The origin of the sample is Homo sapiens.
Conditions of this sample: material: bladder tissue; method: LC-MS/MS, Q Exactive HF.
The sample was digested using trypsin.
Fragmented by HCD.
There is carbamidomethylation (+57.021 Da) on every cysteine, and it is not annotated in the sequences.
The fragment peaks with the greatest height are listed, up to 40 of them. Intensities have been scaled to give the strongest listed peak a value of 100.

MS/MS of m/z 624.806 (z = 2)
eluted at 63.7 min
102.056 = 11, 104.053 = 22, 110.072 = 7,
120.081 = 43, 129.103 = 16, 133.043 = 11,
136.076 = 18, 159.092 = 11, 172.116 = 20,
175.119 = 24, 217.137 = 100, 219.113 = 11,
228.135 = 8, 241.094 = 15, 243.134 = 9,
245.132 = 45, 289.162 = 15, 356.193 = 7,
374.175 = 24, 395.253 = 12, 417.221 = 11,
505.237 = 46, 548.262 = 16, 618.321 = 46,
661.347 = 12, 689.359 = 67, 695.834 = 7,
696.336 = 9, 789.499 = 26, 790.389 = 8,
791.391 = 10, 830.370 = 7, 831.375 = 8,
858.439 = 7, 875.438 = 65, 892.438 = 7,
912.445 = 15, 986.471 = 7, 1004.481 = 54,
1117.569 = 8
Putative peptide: MLEWAISENR (prob. 99%)
PTMs: none | Calculated mass: 1247.5969 Da | Bond coverage: 8 of 9 | Precursor neutral mass: 1247.597 Da | Order not shown by the fragments: S7-E8
Marked peaks:
175.119	y1+
289.162	y2+
505.237	y4+
618.321	y5+
689.359	y6+
875.438	y7+
1004.481	y8+
1117.569	y9+
245.132	b2+
374.175	b3+
986.471	y8-H2O+
217.137	a2+
243.134	internal LE
102.056	imm. E
104.053	imm. M
159.092	imm. W